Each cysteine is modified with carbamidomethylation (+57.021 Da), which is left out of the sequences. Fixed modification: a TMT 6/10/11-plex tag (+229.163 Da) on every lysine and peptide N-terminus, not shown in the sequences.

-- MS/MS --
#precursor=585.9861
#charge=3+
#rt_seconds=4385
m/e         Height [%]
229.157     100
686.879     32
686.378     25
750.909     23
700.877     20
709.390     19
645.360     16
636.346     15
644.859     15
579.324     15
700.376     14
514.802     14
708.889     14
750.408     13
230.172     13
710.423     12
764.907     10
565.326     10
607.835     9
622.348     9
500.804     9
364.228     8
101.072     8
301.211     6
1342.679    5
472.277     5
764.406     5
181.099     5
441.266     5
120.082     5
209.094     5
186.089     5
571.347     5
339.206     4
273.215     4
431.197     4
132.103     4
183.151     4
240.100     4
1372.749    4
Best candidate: AGGGVRPGFEGGQQPL (99%)
PTMs: only the fixed ones | Monoisotopic mass: 1754.9267 Da | Error: +5.6 ppm | Cleavages seen: 12 of 15 | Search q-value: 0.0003 | Protein: Large ribosomal subunit protein uL15 (rplO, B8G1Y5) | Protein positions: 42-57 | Protein's organism: Desulfitobacterium hafniense | Precursor neutral mass: 1754.936 Da | Termini: one end was not made by the enzyme | Residues whose order the peaks leave open: P7-G8
Marked peaks: 101.072 Q immonium | 120.082 F immonium | 132.103 y1 | 186.089 GQ internal | 229.157 y2 | 230.172 tag ion | 273.215 a1 | 301.211 b1 | 339.206 y3-18 | 364.228 b6^2 | 431.197 PGFE internal | 441.266 b8^2 | 472.277 b4 | 514.802 b9^2 | 571.347 b5 | 579.324 b10^2 | 607.835 b11^2 | 636.346 b12^2 | 700.376 b13^2 | 700.877 b13^2+i | 710.423 b6-17 | 764.406 b14^2

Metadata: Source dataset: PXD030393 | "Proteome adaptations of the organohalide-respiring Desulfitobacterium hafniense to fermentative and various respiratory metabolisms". The sample was obtained from Desulfitobacterium hafniense DCB-2. Conditions of this sample: strain: DCB-2; material: cells; extract: OFF-Gel peptide fraction; fraction: 07. Proteins were subjected to digestion with trypsin. The measurements used Orbitrap Fusion Lumos as the mass spectrometer and HCD for fragmentation.